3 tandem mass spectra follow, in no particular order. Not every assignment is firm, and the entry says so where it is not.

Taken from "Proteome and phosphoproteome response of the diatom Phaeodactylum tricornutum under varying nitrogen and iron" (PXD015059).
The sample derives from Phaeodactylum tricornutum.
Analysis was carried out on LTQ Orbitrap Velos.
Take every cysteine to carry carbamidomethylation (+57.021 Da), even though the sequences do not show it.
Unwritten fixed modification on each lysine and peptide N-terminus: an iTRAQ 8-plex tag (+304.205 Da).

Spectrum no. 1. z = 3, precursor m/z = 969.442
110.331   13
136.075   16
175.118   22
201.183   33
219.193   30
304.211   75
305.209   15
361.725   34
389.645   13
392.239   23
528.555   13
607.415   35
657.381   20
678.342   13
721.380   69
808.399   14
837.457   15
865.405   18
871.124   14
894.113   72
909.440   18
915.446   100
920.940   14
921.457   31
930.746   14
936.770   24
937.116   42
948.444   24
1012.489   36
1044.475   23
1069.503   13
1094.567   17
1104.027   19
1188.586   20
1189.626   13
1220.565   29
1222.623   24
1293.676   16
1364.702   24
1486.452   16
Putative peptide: SM(ox)S(ph)LPDM(ox)NSYAAQQEDDKR (fairly high) / S(ph)M(ox)SLPDM(ox)NSYAAQQEDDKR (very low)
Positional isomers that this scan does not fully resolve.
Fragment ions (top candidate):
- Imm-Y, 136.08
- y1, 175.12
- y2^2+, 304.21
- tag ion, 305.21
- y3^2+, 361.73
- b1, 392.24
- y2, 607.42
- b4-H3PO4, 721.38
- y4, 837.46
- precursor-H3PO4^3+, 936.77
- precursor-H3PO4^3+ M+1, 937.12
- y15-CH4SO^2+, 1012.49
- y15^2+, 1044.48
- y6, 1094.57
- y7, 1222.62
- y8, 1293.68
- y9, 1364.70

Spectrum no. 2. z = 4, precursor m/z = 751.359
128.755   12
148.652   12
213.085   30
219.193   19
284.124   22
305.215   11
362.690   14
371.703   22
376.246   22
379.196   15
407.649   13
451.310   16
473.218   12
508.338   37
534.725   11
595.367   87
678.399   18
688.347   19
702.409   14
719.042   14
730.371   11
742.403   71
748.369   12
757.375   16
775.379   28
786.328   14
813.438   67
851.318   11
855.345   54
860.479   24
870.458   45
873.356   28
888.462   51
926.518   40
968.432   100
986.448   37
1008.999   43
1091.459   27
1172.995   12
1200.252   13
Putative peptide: unknown

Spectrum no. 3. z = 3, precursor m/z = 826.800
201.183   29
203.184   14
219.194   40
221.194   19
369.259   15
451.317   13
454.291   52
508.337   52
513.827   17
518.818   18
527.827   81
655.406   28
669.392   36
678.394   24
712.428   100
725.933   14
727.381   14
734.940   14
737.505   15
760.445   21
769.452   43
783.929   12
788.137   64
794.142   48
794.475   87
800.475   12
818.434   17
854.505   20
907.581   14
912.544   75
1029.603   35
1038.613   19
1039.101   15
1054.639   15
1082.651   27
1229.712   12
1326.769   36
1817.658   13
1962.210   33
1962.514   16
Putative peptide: KST(ph)FPFGISLGFGK (medium) / KS(ph)TFPFGISLGFGK (very low)
Positional isomers that this scan does not fully resolve.
Fragment ions (top candidate):
- b1^2+, 369.26
- y1, 451.32
- b3-H3PO4^2+, 454.29
- y2, 508.34
- b4-H3PO4^2+, 527.83
- y3, 655.41
- b7-H3PO4^2+, 678.39
- y4, 712.43
- b7^2+, 727.38
- b8-H3PO4^2+, 734.94
- b1, 737.51
- b8^2+, 783.93
- precursor-H3PO4^3+, 794.14
- precursor-H3PO4^3+ M+1, 794.48
- b9-H2O^2+, 818.43
- b3-H3PO4, 907.58
- y6, 912.54
- b4-H3PO4, 1054.64
- y8, 1082.65
- y9, 1229.71
- y10, 1326.77